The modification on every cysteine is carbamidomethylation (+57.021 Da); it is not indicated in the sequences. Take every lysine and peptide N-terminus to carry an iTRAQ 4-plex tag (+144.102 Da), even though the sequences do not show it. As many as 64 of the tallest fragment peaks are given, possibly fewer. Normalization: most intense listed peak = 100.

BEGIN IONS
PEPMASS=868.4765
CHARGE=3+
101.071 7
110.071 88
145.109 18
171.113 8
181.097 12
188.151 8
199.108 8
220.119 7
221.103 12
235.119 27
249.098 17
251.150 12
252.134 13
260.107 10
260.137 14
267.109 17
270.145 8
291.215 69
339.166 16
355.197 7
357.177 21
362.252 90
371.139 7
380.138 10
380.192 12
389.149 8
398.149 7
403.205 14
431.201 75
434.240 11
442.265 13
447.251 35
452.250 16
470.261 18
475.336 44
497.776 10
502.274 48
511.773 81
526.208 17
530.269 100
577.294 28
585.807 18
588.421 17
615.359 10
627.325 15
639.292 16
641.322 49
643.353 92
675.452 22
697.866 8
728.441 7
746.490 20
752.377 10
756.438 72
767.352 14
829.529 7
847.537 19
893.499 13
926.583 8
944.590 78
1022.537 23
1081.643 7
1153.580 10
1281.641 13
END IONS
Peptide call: DGNVLLHEMQIQHPTASLIAK
Conf.: about even, 50%
Could also be: DGNVLLHEMQIQHPTASIIAK, about even, 50%
Mass alone cannot separate the I and L versions.
Labelled peaks (top candidate):
ion	m/z
y1	291.215
y2	362.252
y3	475.336
y4	588.421
y5	675.452
y6	746.490
y7	847.537
y8	944.590
y9	1081.643
b1	260.137
b3	431.201
b4	530.269
b5	643.353
b6	756.438
b7	893.499
b7^2+	447.251
b8	1022.537
b8^2+	511.773
b9	1153.580
b9^2+	577.294
b10	1281.641
b10^2+	641.322
b11^2+	697.866
y7-18	829.529
y8-18	926.583
a3	403.205
a4	502.274
a5	615.359
a6	728.441
int PT-28	171.113
int PT-18	181.097
int PT	199.108
int HP	235.119
int HE-18	249.098
int LH	251.150
int PTA-18	252.134
int MQ	260.107
int HE	267.109
int PTA	270.145
int PTAS	357.177
int EMQ-18	371.139
int HEM-18	380.138
int LHE	380.192
int EMQ	389.149
int HEM	398.149
int PTASL	470.261
int HEMQ	526.208
imm Q	101.071
imm H	110.071
cleaved tag	145.109

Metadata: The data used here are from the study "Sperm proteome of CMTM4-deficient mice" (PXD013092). organism=Mus musculus. Recorded for this sample: material: sperm; itraq mix: Cmtm4 knockout and wild type. Digestion was done with trypsin. The mass spectrometer used for acquisition was Q Exactive.